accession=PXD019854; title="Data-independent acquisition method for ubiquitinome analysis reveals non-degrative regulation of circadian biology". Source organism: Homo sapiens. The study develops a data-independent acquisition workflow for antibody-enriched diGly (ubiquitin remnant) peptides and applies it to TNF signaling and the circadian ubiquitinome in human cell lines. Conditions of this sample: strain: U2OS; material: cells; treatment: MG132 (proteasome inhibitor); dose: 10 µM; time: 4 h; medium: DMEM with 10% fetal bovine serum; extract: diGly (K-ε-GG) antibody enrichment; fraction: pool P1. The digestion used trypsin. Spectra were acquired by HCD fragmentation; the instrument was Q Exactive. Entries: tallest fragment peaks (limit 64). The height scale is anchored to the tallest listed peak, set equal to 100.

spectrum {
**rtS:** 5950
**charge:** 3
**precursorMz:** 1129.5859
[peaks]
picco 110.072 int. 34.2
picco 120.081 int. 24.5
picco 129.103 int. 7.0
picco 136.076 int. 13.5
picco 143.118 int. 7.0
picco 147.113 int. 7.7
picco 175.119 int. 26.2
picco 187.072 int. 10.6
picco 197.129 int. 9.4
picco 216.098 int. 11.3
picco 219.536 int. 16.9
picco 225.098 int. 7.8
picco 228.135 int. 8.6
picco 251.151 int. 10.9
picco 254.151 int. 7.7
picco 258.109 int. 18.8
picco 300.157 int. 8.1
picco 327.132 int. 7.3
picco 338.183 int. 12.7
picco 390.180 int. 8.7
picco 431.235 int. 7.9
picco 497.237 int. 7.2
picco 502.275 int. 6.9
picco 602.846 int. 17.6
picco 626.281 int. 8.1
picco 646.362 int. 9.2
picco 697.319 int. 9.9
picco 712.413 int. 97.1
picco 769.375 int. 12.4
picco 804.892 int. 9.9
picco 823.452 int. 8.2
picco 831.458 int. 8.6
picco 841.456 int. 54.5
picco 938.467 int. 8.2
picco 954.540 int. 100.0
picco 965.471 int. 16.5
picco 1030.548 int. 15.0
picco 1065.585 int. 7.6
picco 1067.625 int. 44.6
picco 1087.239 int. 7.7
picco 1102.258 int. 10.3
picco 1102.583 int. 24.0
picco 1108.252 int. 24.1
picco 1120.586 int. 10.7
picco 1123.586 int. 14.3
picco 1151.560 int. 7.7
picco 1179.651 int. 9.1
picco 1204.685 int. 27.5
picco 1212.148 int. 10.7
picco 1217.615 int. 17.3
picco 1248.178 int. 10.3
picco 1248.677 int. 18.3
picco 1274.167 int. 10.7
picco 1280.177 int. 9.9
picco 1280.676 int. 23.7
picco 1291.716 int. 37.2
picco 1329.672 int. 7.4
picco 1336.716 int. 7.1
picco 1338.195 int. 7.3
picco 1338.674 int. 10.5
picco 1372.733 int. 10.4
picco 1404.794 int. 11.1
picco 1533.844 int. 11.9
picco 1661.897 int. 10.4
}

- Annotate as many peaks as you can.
  175.12 = y1 | 431.24 = y4 | 502.28 = y5 | 712.41 = y7 | 841.46 = y8 | 954.54 = y9 | 1067.63 = y10 | 1204.69 = y11 | 602.85 = y11++ | 1291.72 = y12 | 646.36 = y12++ | 1404.79 = y13 | 1533.84 = y14 | 1661.90 = y15 | 831.46 = y15++ | 1280.18 = y23++ | 1336.72 = y24++ | 187.07 = b2 | 300.16 = b3 | 965.47 = b9 | 823.45 = y8-H2O | 1248.18 = y23-CH4SO++ | 497.24 = b5-H2O | 626.28 = b6-H2O | 697.32 = b7-H2O | 769.38 = b14-H2O++ | 804.89 = b15-H2O++ | 1151.56 = b21-H2O++ | 1329.67 = b24-NH3++ | 1108.25 = precursor-CH4SO+++ | 1123.59 = precursor-H2O+++ | 216.10 = int SQ | 225.10 = int SH | 228.14 = int VQ | 251.15 = int LH | 258.11 = int QE | 338.18 = int ISH | 110.07 = H immonium | 1248.68 = y23-CH4SO++ iso1 | 1280.68 = y23++ iso1

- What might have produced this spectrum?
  {"EGISQEALHTQM[+15.9949]LTAVQEISHLIEPLANAAR": "99%"}

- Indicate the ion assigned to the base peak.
  The m/z 954.540 peak is y9, meaning the last 9 residues (IEPLANAAR), charge 1+.

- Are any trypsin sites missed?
  No missed sites.

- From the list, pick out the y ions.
  y1, y4, y5, y7, y8, y9, y10, y11, y12, y13, y14, y15, y23 and y24.

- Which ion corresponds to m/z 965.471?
  It is b9 at m/z 965.471: the first 9 residues (EGISQEALH), charge 1+.